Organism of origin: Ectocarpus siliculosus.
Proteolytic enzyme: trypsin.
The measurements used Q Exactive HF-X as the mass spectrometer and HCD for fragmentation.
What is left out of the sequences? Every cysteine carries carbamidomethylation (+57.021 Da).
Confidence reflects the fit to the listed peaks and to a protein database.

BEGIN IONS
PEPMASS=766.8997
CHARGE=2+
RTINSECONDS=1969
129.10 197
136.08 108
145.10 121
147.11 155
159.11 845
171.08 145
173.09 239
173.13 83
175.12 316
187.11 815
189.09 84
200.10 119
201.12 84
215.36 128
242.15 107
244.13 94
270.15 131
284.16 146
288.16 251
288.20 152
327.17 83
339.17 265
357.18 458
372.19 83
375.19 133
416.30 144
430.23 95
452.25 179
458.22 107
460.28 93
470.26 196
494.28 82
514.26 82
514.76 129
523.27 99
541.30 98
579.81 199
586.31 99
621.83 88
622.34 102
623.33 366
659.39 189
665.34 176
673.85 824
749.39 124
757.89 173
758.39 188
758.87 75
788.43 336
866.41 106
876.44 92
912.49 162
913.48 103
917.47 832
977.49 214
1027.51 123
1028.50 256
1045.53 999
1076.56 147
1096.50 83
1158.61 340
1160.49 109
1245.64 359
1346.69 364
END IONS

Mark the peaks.
y8 1045.53, a2 159.11, y7 917.47, y11^2+ 673.85, b2 187.11, b4-H2O 357.18, y10^2+ 623.33, y11 1346.69, y10 1245.64, y9 1158.61, y6 788.43, y1 175.12, y8-NH3 1028.50, b3 288.16, y9^2+ 579.81, b5-H2O 470.26, y5 659.39, precursor-NH3^2+ 758.39, y11-NH3^2+ 665.34, precursor-H2O^2+ 757.89, y2 288.20, int. TS-H2O 171.08, y3 416.30, b4 375.19, b3-H2O 270.15, y8-NH3^2+ 514.76, y8-H2O 1027.51, int. SLQE 458.22, int. LQ 242.15, y8^2+ 523.27, int. TSLQ 430.23, int. TS 189.09, int. VT 201.12, int. VT-CO 173.13, int. NEK 372.19, y8-H2O^2+ 514.26

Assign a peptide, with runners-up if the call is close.
* SVTSLQEENEKLR (0.99)